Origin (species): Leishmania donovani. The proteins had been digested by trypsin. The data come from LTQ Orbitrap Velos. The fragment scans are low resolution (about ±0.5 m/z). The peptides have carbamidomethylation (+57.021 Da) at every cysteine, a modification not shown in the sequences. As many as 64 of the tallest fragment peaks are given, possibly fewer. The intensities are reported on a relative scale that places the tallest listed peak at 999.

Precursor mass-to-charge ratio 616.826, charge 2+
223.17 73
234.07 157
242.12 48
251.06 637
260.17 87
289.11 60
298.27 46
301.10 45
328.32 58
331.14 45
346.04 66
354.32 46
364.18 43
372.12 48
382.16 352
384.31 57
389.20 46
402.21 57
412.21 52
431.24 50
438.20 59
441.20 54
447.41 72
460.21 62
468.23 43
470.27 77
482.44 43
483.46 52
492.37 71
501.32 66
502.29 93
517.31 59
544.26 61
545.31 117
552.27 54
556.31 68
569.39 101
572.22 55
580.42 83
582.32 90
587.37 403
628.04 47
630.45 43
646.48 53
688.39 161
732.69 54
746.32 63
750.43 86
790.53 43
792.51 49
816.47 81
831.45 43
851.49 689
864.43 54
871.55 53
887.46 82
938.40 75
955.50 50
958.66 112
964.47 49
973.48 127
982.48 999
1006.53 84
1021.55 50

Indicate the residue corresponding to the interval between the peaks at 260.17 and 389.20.
Observed 129.03, residue mass 129.04, matched to glutamate (E).

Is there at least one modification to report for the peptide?
None to report.

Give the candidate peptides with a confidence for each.
  LHMYTPTEIK | 99%

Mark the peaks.
223.17 → a_2
251.06 → b_2
260.17 → y_2
364.18 → b_3-H2O
382.16 → b_3
389.20 → y_3
517.31 → a_4
545.31 → b_4
569.39 → y_5-H2O
587.37 → y_5
688.39 → y_6
816.47 → a_7
851.49 → y_7
955.50 → b_8-H2O
964.47 → y_8-H2O
973.48 → b_8
982.48 → y_8

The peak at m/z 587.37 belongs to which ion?
Peak m/z 587.37 -> y_5: the last 5 residues (PTEIK), charge 1+.

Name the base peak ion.
The ion observed at m/z 982.48 is y_8. It represents the last 8 residues (MYTPTEIK), charge 1+.

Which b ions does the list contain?
b2, b3, b4 and b8.

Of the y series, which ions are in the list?
y2, y3, y5, y6, y7 and y8.